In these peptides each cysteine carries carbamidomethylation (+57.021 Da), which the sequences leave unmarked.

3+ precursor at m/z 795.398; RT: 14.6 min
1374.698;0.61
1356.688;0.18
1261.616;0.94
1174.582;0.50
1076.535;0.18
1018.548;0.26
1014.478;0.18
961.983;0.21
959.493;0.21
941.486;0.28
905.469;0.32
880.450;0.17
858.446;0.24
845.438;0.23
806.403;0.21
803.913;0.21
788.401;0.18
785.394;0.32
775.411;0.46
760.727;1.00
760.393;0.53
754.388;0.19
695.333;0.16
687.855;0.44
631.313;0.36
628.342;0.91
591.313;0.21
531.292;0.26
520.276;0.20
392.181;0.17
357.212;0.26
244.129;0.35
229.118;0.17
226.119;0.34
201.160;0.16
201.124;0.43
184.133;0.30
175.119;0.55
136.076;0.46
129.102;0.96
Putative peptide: unidentified
Measured neutral mass: 2383.172 Da

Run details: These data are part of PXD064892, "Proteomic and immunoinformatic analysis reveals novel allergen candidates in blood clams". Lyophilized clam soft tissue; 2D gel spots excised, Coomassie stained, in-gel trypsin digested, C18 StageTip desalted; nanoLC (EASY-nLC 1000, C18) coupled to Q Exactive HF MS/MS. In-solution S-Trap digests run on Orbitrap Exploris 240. Protease: trypsin. Measurements were performed with Orbitrap Exploris 240 as the instrument.